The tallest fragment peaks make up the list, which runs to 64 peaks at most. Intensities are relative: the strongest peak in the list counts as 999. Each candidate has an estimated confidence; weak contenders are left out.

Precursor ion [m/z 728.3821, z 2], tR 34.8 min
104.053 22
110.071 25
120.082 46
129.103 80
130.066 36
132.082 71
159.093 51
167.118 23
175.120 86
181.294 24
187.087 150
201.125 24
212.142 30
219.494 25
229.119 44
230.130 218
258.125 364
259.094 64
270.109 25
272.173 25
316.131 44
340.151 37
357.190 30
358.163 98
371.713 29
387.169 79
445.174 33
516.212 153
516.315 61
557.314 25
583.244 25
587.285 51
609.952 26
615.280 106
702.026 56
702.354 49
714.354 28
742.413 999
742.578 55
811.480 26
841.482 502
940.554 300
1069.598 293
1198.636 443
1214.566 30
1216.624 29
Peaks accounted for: 175.12 = y1 +R, 516.32 = y4 +IVE, 742.41 = y6 +PE, 371.71 = y6^2, 841.48 = y7 +V, 940.55 = y8 +V, 1069.60 = y9 +E, 1198.64 = y10 +E, 258.13 = b2 +AW, 387.17 = b3 +E, 516.21 = b4 +E, 615.28 = b5 +V, 714.35 = b6 +V, 230.13 = a2, 587.29 = a5, 201.13 = internal EV-CO, 229.12 = internal EV, 259.09 = internal EE, 316.13 = internal WE, 340.15 = internal EEV-H2O, 358.16 = internal EEV, 445.17 = internal WEE, 159.09 = immonium W
Plausible peptides:
  AWEEVVPEIVER	0.99
Mods: none
Molecular formula: C66H102N16O21
Calculated monoisotopic mass: 1454.7405 Da
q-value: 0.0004
Termini: one end was not made by the enzyme
Stretches of unproven order: A1-W2, P7-E8, I9-E11

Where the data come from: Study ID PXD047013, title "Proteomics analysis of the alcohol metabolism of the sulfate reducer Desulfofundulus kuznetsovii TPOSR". Sample organism: Desulfofundulus sp. TPOSR. Conditions of this sample: strain: TPOSR (DSM 110707); genome: GCF_011393055.1; material: cells; time: mid-exponential phase. Cleaved with trypsin. Spectra were recorded on Orbitrap Exploris 480 using HCD fragmentation.